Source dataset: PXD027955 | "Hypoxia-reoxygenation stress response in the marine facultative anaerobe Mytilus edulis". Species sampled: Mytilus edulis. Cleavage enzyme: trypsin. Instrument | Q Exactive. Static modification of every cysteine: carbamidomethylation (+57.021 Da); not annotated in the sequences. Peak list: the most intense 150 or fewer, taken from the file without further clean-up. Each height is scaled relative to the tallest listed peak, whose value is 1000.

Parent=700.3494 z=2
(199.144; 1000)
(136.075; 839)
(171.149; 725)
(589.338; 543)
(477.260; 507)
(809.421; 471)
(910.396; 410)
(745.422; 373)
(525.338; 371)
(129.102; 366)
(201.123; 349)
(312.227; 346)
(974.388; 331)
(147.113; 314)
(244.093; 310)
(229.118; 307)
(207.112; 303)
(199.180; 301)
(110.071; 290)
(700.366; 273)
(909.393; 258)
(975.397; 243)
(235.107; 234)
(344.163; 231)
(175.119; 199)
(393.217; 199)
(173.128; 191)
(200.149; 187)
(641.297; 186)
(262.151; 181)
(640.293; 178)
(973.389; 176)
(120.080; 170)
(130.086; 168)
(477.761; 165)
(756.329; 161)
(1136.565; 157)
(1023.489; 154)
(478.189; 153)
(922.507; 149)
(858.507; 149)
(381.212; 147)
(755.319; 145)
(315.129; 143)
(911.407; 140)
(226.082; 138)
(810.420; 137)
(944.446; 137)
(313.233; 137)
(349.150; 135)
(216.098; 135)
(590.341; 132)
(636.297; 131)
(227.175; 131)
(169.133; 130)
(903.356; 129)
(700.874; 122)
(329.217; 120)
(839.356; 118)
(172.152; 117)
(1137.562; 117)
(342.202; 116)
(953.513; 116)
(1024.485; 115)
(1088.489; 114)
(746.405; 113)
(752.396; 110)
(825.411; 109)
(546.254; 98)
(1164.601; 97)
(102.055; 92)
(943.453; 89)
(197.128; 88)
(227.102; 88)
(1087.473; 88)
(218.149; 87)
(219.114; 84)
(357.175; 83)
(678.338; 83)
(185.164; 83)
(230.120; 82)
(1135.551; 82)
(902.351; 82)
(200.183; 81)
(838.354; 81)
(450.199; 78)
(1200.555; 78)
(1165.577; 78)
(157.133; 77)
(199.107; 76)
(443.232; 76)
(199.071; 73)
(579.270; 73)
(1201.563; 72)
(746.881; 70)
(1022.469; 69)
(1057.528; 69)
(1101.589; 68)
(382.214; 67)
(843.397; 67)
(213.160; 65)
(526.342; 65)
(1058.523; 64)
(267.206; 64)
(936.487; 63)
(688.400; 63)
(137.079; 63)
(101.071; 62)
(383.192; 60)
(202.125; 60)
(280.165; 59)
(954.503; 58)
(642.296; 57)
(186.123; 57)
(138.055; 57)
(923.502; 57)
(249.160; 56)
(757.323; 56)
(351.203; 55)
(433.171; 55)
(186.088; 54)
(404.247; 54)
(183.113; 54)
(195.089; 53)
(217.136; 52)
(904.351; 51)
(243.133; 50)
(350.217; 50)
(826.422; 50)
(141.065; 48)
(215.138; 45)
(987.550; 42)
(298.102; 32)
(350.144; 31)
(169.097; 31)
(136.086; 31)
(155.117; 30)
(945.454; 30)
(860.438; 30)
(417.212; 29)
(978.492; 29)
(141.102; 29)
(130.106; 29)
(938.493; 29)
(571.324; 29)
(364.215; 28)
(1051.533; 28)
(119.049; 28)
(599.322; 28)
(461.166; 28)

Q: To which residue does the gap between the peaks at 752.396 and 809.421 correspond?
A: The distance between the peaks is 57.025, which fits the residue mass of glycine (G), 57.021.

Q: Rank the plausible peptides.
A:
  YANEIGYPVM[+15.9949]VK (confidence 99%)

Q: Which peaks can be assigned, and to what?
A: 147.113 y1, 393.217 y3, 589.338 y5, 752.396 y6, 809.421 y7, 922.507 y8, 1051.533 y9, 1165.577 y10, 235.107 b2, 349.150 b3, 478.189 b4, 129.102 y1-H2O, 130.086 y1-NH3, 329.217 y3-CH4SO, 525.338 y5-CH4SO, 688.400 y6-CH4SO, 745.422 y7-CH4SO, 858.507 y8-CH4SO, 987.550 y9-CH4SO, 1101.589 y10-CH4SO, 461.166 b4-NH3, 207.112 a2, 450.199 a4, 315.129 int ANE, 344.163 int PVM[+15.9949], 357.175 int NEI, 417.212 int GYPV, 443.232 int PVM[+15.9949]V, 102.055 immonium E, 136.075 immonium Y, 130.106 y1-H2O isotope, 137.079 immonium Y isotope, 526.342 y5-CH4SO isotope, 590.341 y5 isotope, 810.420 y7 isotope
Probably co-isolated: VVLIAM[+15.9949]DGSDYAK [z=2] - 199.144 b2, 218.149 y2, 312.227 b3, 381.212 y3, 640.293 y6, 755.319 y7, 902.351 y8, 973.389 y9